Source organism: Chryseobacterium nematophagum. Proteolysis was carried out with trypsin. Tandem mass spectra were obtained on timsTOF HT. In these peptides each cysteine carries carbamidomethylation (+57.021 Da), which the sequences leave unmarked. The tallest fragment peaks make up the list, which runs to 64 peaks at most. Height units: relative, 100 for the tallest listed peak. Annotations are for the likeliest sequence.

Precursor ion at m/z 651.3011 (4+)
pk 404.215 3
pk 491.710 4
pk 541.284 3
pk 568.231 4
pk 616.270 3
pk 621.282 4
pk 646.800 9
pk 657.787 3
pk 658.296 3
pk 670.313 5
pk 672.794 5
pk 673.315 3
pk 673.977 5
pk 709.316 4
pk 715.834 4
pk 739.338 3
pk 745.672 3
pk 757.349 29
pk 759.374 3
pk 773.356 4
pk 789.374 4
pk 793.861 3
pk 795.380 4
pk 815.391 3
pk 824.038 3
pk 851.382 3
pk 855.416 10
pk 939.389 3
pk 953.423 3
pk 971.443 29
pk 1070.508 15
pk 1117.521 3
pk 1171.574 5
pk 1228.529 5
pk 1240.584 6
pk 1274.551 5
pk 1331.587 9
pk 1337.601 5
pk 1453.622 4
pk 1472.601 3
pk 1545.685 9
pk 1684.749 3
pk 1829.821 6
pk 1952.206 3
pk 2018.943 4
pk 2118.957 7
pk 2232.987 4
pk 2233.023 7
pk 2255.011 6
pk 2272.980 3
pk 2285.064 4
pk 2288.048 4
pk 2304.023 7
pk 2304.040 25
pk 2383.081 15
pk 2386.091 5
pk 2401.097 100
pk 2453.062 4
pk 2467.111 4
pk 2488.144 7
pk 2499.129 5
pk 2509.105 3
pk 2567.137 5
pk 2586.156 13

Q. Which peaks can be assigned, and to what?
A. y3 +QEK = 404.215, y5 +EH = 670.313, y6 +S = 757.349, y8 +DV = 971.443, y9 +V = 1070.508, y11(2+) +NC = 672.794, y13(2+) +LE = 793.861, y14(2+) +D = 851.382, y15 +K = 1829.821, y17(3+) +ST = 673.315, y18 +T = 2118.957, y19 +N = 2232.987, y20 +A = 2304.040, y21 +P = 2401.097, y22 +S = 2488.144, b8 = 773.356, b22(2+) = 1228.529, y6-H2O = 739.338, y8-H2O = 953.423, y21-H2O = 2383.081, b6-NH3 = 568.231, b12-H2O = 1240.584, b12-NH3(2+) = 621.282, precursor-H2O(4+) = 646.800

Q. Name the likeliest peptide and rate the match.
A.
#1 NSPANTSTKDLENCVDVSEHQEK: 99%

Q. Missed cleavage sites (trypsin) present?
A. 1 in total, after K9.

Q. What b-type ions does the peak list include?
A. b8 and b22.

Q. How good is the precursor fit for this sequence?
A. The theoretical value, m/z 651.2976, yields a relative error of +5.4 ppm.

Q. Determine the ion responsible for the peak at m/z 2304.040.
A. Ion y20 is the peak at m/z 2304.040: the last 20 residues (ANTSTKDLENCVDVSEHQEK), charge 1+.